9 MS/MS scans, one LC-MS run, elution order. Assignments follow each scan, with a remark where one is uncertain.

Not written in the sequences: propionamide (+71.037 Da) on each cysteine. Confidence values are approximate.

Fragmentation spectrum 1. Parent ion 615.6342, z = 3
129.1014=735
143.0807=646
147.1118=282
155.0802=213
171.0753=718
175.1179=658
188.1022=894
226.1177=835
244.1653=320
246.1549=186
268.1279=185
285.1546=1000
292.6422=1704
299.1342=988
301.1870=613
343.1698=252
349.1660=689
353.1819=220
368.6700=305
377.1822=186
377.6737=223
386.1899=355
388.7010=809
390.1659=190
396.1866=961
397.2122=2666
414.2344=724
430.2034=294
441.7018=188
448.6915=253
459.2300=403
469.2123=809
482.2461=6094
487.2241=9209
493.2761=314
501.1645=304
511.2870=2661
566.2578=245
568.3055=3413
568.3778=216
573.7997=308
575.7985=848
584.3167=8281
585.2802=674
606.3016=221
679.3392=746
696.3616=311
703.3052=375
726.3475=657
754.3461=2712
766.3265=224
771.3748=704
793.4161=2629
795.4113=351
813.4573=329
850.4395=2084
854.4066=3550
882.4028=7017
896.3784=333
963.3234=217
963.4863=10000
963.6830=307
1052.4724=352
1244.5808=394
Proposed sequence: RGESGPP(+15.99)GQP(+15.99)GPQGPP(+15.99)GPK, 0.75
Neutral mass: 1843.881 Da
Labelled peaks: y1 at 147.1118; y2 at 244.1653; y3 at 301.1870; y4 at 414.2344; y5 at 511.2870; y6 at 568.3055; y7 at 696.3616; y8 at 793.4161; y8 2+ at 397.2122; y9 at 850.4395; y10 at 963.4863; y10 2+ at 482.2461; b3 at 343.1698; b4 at 430.2034; b5 at 487.2241; b6 2+ at 292.6422; b7 2+ at 349.1660; b8 at 754.3461; b8 2+ at 377.6737; b9 at 882.4028; b9 2+ at 441.7018; b11 at 1052.4724; y1-H2O at 129.1014; y7-NH3 at 679.3392; y8-NH3 2+ at 388.7010; y13-NH3 at 1244.5808; b5-H2O at 469.2123; b8-H2O 2+ at 368.6700; a5 at 459.2300; a8 at 726.3475; a9 at 854.4066; internal-P(+15.99)G-CO at 143.0807; internal-GP at 155.0802; internal-P(+15.99)G at 171.0753; internal-PQ at 226.1177; internal-GPP(+15.99) at 268.1279; internal-P(+15.99)GQ at 299.1342; internal-PP(+15.99)GQ at 396.1866; internal-PP(+15.99)GQP(+15.99)G at 566.2578

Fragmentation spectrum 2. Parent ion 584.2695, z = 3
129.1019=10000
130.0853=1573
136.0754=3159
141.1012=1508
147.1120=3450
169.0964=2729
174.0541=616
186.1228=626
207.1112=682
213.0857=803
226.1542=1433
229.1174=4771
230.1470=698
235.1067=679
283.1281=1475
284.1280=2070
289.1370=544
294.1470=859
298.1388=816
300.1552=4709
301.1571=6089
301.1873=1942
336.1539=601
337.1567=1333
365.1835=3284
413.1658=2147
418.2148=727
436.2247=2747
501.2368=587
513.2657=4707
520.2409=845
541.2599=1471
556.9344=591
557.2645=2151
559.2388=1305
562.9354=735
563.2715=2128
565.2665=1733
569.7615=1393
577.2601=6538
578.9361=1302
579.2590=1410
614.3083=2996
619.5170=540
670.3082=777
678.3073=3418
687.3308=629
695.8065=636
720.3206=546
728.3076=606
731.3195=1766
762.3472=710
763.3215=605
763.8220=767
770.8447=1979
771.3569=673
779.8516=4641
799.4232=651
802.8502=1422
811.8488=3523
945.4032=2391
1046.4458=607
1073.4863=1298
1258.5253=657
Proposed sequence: KPAEDEW(+31.99)GKTPDAM(+15.99)K, 0.85
Chemical formula: C74H115N19O28S; Mass error: -0.7 ppm; Neutral mass: 1749.787 Da
Labelled peaks: y1 at 147.1120; y2 at 294.1470; y3 at 365.1835; y5 at 577.2601; y5 2+ at 289.1370; y6 at 678.3073; y13 2+ at 763.3215; y14 2+ at 811.8488; b2 at 226.1542; b5 at 541.2599; b6 at 670.3082; b8 at 945.4032; b9 at 1073.4863; b14 2+ at 802.8502; y1-H2O at 129.1019; y1-NH3 at 130.0853; y2-CH4SO at 230.1470; y3-CH4SO at 301.1873; y6-CH4SO at 614.3083; y8-CH4SO at 799.4232; y14-CH4SO 2+ at 779.8516; b10-NH3 2+ at 579.2590; b13-H2O 2+ at 720.3206; a5 at 513.2657; precursor-CH4SO 3+ at 562.9354; internal-PAE at 298.1388; internal-PAED at 413.1658; y13 2+ 13C at 763.8220

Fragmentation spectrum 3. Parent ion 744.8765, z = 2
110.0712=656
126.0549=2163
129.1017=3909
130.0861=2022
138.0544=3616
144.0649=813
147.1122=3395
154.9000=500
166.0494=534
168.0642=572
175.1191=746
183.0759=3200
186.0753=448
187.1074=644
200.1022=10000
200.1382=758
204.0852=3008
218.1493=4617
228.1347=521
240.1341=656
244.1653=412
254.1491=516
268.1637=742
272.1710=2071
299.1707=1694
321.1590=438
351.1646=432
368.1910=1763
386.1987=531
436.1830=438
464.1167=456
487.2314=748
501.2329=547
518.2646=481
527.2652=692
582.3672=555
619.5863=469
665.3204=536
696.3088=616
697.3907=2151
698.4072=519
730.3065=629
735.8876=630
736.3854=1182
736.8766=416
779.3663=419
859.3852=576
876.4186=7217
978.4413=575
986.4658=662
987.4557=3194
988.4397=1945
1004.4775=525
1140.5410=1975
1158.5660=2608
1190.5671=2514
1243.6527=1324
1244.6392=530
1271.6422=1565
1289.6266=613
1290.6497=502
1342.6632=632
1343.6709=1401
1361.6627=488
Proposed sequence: AQVSVQPNFQQDK, 0.99
Chemical formula: C64H101N19O22; Mass error: +1.1 ppm; Neutral mass: 1487.738 Da
Labelled peaks: y1 at 147.1122; y4 at 518.2646; y5 at 665.3204; y6 at 779.3663; y7 at 876.4186; y8 at 1004.4775; y10 at 1190.5671; y11 at 1289.6266; b2 at 200.1022; b3 at 299.1707; b4 at 386.1987; y1-H2O at 129.1017; y1-NH3 at 130.0861; y4-NH3 at 501.2329; y7-NH3 at 859.3852; y8-H2O at 986.4658; y8-NH3 at 987.4557; y11-H2O at 1271.6422; b2-NH3 at 183.0759; b4-H2O at 368.1910; internal-VS at 187.1074; internal-QV-CO at 200.1382; internal-QV at 228.1347; internal-QPNF at 487.2314

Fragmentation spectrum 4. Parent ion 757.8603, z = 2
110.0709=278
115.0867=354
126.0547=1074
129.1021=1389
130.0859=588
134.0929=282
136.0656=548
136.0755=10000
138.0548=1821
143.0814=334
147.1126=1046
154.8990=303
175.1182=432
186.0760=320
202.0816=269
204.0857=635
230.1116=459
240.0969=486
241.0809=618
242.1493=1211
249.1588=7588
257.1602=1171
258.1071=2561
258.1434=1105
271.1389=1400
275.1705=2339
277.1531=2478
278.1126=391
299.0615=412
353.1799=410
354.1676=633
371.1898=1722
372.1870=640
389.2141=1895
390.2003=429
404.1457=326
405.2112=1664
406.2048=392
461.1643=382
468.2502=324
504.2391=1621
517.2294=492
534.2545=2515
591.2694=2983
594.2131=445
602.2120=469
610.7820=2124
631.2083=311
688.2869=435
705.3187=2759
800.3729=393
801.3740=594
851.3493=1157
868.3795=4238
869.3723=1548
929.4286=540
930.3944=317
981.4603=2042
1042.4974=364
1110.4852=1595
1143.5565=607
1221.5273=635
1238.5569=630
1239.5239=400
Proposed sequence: YLQEIYNSN(+0.98)NQK, 0.65 or YLQEIYNSNN(+0.98)QK, 0.30
Neutral mass: 1513.706 Da
Labelled peaks, assuming the first: y1 at 147.1126; y2 at 275.1705; y3 at 389.2141; y4 at 504.2391; y5 at 591.2694; y6 at 705.3187; y7 at 868.3795; y8 at 981.4603; y10 at 1238.5569; b2 at 277.1531; b3 at 405.2112; b4 at 534.2545; y1-H2O at 129.1021; y1-NH3 at 130.0859; y2-H2O at 257.1602; y2-NH3 at 258.1434; y3-NH3 at 372.1870; y6-NH3 at 688.2869; y7-NH3 at 851.3493; y10-NH3 at 1221.5273; y10-H2O 2+ at 610.7820; b4-NH3 at 517.2294; a2 at 249.1588; internal-NS at 202.0816; internal-QE-CO at 230.1116; internal-QE-H2O at 240.0969; internal-LQ at 242.1493; internal-QE at 258.1071; internal-YN at 278.1126; internal-LQE-H2O at 353.1799; internal-LQE at 371.1898; immonium Y at 136.0755

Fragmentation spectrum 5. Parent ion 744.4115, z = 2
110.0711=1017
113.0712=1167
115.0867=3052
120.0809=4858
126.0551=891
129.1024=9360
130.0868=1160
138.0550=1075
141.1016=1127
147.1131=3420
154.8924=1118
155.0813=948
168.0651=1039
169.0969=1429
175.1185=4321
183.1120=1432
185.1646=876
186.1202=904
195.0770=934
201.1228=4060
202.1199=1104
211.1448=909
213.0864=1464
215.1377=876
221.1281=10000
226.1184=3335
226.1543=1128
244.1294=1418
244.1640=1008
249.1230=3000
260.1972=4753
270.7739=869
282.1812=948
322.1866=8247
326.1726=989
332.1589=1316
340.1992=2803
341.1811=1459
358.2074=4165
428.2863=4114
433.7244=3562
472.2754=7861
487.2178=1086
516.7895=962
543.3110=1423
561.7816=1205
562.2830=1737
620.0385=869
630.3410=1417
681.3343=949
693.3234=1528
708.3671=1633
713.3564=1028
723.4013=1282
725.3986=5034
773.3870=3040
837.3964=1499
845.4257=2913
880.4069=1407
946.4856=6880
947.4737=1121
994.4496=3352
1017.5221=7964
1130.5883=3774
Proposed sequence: LSRLATNTSAPDLK at M+1, 0.99
Chemical formula: C63H111N19O22; Neutral mass: 1486.808 Da (M+1 peak)
Labelled peaks: y1 at 147.1131; y2 at 260.1972; y4 at 472.2754; y5 at 543.3110; y6 at 630.3410; y8 at 845.4257; y9 at 946.4856; y10 at 1017.5221; y11 at 1130.5883; b2 at 201.1228; y1-H2O at 129.1024; y1-NH3 at 130.0868; b2-H2O at 183.1120; b3-NH3 at 340.1992; internal-PDL at 326.1726

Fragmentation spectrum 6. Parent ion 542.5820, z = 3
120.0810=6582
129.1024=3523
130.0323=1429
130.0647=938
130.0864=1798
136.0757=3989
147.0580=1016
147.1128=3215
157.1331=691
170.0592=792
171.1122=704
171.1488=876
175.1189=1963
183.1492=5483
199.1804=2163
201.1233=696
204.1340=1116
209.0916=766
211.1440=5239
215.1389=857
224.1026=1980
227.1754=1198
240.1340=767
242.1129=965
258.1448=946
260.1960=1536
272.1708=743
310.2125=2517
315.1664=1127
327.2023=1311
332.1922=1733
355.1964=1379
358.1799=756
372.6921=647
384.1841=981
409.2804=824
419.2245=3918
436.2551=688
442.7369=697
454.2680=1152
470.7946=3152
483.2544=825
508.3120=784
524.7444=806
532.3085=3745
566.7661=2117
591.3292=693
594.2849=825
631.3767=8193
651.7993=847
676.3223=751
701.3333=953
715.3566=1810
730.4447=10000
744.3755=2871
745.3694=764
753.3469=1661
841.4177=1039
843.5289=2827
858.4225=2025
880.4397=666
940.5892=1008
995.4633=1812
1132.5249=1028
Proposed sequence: CTAFHDNEETFLK, 0.95
Chemical formula: C71H104N18O24S; Mass error: +3.1 ppm; Neutral mass: 1624.724 Da
Labelled peaks: y1 at 147.1128; y2 at 260.1960; y3 2+ at 204.1340; y4 at 508.3120; y7 at 880.4397; y8 at 995.4633; y9 at 1132.5249; y9 2+ at 566.7661; y1-H2O at 129.1024; y1-NH3 at 130.0864; a1 at 147.0580; immonium F at 120.0810

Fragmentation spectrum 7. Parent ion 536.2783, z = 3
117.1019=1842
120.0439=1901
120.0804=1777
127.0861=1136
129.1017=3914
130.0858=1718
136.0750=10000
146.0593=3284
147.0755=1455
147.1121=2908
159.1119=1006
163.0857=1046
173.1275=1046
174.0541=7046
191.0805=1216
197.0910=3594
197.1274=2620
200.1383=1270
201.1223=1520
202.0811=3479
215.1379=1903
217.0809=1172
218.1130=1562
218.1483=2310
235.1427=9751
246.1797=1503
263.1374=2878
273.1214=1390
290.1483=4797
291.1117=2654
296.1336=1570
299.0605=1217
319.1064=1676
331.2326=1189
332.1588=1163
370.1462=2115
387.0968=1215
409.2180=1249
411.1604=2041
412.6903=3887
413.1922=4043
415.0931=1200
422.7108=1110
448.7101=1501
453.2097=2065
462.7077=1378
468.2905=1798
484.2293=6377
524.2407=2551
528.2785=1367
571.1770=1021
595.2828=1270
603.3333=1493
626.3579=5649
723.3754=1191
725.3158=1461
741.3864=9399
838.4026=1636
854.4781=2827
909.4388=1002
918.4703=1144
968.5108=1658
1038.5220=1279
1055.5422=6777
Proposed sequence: VW(+3.99)YVSNIDGTHIAK, 0.85
Chemical formula: C73H111N19O22; Mass error: -1.3 ppm; Neutral mass: 1605.813 Da
Labelled peaks: y1 at 147.1121; y2 at 218.1483; y3 at 331.2326; y4 at 468.2905; y6 at 626.3579; y7 at 741.3864; y9 at 968.5108; y10 at 1055.5422; y10 2+ at 528.2785; b2 at 290.1483; b3 at 453.2097; y1-H2O at 129.1017; y1-NH3 at 130.0858; y2-H2O at 200.1383; y2-NH3 at 201.1223; y7-H2O at 723.3754; y10-NH3 at 1038.5220; internal-GTH at 296.1336; internal-GTHI at 409.2180; internal-DGTH at 411.1604; immonium Y at 136.0750

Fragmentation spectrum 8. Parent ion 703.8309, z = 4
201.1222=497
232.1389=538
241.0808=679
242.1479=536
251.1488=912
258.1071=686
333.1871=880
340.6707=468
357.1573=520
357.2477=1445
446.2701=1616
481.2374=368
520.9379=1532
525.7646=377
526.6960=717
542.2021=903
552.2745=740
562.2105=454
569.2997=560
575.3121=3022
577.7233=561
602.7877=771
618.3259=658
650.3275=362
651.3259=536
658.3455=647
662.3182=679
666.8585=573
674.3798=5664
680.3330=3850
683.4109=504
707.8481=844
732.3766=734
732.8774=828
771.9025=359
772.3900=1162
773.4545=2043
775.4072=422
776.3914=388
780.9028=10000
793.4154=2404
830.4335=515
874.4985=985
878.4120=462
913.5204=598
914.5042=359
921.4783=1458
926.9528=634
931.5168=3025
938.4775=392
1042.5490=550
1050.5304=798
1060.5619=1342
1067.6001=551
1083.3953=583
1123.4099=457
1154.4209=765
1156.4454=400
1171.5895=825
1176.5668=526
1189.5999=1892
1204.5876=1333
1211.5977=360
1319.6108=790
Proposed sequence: SLLSNVEGDNAVPMQHNNRPTQPLK plus an iron(III) ion in place of three protons (+52.911 Da), site not determined, 0.40
Neutral mass: 2811.294 Da
Labelled peaks: y3 at 357.2477; y6 at 683.4109; y9 at 1067.6001; y11 2+ at 666.8585; y12 2+ at 732.3766; y13 2+ at 780.9028; y13 3+ at 520.9379; y14 2+ at 830.4335; b2 at 201.1222; y11-NH3 2+ at 658.3455; y13-H2O 2+ at 771.9025; y13-NH3 2+ at 772.3900; internal-PMQ at 357.1573; y12 2+ 13C at 732.8774

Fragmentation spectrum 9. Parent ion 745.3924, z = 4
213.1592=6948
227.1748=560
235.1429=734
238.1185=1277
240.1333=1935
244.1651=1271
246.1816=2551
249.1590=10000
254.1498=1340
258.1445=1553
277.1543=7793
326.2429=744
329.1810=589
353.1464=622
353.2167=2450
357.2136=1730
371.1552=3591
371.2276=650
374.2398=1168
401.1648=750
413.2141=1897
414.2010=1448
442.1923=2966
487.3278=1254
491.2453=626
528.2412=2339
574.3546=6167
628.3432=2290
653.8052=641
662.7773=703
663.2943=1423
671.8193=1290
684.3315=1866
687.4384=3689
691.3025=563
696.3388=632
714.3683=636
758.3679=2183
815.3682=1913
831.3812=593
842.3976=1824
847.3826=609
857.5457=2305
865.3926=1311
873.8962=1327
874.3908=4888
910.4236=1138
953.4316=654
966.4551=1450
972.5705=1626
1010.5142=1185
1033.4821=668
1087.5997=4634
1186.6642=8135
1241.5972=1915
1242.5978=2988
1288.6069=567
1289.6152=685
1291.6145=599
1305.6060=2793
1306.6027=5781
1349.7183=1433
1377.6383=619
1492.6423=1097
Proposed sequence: VIFPYEAQNDDELTIKEGDIVTLINK at M+1, 0.55
Neutral mass: 2977.540 Da (M+1 peak)
Labelled peaks: y3 at 374.2398; y4 at 487.3278; y4 2+ at 244.1651; y6 at 687.4384; y9 at 972.5705; b2 at 213.1592; y3-NH3 at 357.2136

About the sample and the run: Taxonomy: Homo sapiens. Pathological Tau was isolated from post-mortem brain tissue of people with different tauopathies to find disease-specific molecular features. This subset compares progressive supranuclear palsy, corticobasal degeneration and Pick's disease in one brain region (Brodmann area 39). Brain homogenised, sarkosyl-insoluble fraction isolated, FASP digestion with trypsin, C18 desalting; nanoLC (120 min gradient, C18) on Q Exactive, label-free DDA with HCD. Conditions of this sample: material: brain tissue, Brodmann area 39; extract: sarkosyl-insoluble fraction; clinical group: corticobasal degeneration. Protein digestion was performed with trypsin. Instrument: Q Exactive HF (fragmentation by HCD).